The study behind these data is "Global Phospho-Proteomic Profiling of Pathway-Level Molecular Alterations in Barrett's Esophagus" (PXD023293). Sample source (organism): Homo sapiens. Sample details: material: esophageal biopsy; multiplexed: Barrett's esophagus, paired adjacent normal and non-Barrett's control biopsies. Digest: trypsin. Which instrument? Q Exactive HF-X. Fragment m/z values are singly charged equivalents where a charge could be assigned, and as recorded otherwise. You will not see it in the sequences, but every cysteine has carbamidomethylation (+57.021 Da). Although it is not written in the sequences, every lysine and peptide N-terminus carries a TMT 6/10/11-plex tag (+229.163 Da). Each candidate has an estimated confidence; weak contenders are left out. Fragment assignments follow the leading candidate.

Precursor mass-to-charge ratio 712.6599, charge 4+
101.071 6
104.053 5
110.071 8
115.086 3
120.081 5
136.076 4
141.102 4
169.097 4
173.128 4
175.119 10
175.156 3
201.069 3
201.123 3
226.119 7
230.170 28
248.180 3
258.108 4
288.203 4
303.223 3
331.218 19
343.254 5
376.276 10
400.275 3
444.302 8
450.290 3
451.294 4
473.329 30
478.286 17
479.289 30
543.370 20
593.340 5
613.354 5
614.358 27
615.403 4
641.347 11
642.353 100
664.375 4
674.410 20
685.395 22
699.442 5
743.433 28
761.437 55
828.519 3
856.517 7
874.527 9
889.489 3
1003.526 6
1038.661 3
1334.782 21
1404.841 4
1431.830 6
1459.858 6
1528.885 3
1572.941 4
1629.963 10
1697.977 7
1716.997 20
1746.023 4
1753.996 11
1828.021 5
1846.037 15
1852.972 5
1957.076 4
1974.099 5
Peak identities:
761.437 → b5
230.170 → intact tag
743.433 → b5-H2O
543.370 → b3
1716.997 → y14
674.410 → b4
1846.037 → y15
175.119 → y1
1629.963 → y13
874.527 → b6
444.302 → b2
856.517 → b6-H2O
101.071 → Imm-Q
1459.858 → y11
1003.526 → y9
1828.021 → y15-H2O
1974.099 → y16
593.340 → y5
343.254 → b1
104.053 → Imm-M
120.081 → Imm-F
288.203 → y2
1957.076 → y16-NH3
1746.023 → b12
615.403 → int(SGLK)
664.375 → y6
1572.941 → y12
889.489 → y8
Top hit: LTVMSLQESGLKVNQPASFAIR
Match probability: 99%
Next best: nothing close
Error: +0.4 ppm
Protein match: Filamin-B (FLNB, O75369)
Position in protein: 2290-2311
Protein's organism: Homo sapiens
Observed mass: 2846.610 Da
Order not fixed by the main ion series: Q15-P16, S18-A20